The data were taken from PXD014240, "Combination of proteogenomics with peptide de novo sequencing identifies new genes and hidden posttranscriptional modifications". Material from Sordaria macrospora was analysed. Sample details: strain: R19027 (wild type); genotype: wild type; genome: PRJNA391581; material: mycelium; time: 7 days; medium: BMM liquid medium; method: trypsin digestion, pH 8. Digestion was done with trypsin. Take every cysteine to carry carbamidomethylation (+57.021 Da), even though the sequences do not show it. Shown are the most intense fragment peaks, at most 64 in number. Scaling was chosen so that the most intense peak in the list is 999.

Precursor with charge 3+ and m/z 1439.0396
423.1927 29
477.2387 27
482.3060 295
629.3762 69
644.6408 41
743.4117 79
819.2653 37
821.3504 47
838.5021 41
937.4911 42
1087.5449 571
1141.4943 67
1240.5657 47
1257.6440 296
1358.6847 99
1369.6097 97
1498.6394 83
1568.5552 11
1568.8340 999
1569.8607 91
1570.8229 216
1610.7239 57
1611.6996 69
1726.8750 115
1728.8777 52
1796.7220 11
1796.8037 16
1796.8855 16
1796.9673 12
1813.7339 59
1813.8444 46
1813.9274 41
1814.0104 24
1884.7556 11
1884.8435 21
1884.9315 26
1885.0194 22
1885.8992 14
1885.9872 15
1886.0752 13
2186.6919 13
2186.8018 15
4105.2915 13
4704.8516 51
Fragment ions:
y4	482.3060
y5 +F	629.3762
y6 +N	743.4117
y9 +SQE	1087.5449
y11 +GI	1257.6440
y12 +T	1358.6847
y14 +PL	1568.8340
y16 +GT	1726.8750
y17 +S	1813.9274
y18 +A	1884.9315
b9	1141.4943
b10 +V	1240.5657
b13 +QEL	1610.7239
y17-NH3	1796.8855
Peptide: WVHPFTDEEVQELSDTADAFIASGTPLTGISQENFPLPR 90%
Modifications: none
Monoisotopic mass: 4314.0757 Da
Precursor error: +4.9 ppm
Cleavages seen: 13 of 38
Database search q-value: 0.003
Precursor neutral mass: 4314.097 Da